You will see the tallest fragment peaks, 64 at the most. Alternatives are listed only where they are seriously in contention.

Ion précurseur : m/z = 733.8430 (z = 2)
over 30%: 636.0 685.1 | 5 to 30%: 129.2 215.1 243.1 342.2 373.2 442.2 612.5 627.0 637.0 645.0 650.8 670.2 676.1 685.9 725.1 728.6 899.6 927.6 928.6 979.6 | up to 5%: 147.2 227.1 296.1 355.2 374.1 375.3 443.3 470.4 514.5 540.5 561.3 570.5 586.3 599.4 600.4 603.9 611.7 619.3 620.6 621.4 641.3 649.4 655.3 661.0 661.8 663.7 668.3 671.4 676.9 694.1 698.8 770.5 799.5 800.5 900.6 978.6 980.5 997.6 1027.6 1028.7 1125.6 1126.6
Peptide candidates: {"QNVKFAAS[+79.9663]VKS[+79.9663]K": "99%"}
Elemental formula: C58H101N17O23P2 | Theoretical neutral mass: 1465.6731 Da | Intensity explained: 43% | Backbone bonds with an ion: 5 of 11 | Protein match: PR domain zinc finger protein 2 (PRDM2, Q13029) | Protein positions: 1555-1566 | Organism: Homo sapiens
Matched peaks:
- y1-18, 129.2
- y1, 147.2
- a2, 215.1
- b2, 243.1
- y2-18, 296.1
- b3, 342.2
- y3, 442.2
- b4, 470.4
- b5-18, 599.4
- precursor-98(2+), 685.1
- y8-98, 899.6
- y8-98 M+1, 900.6
- b9-98, 927.6
- b9-98 M+1, 928.6
- y9-98, 1027.6
- y9-98 M+1, 1028.7
- y10-98, 1126.6

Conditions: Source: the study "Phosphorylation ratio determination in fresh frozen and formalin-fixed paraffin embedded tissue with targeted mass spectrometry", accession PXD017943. The material is from Homo sapiens. Sample details: material: fresh frozen brain tissue; clinical group: normal brain. Measurements were performed with Orbitrap Fusion Lumos as the instrument. Fragment masses are of low resolution, good to about 0.5 m/z.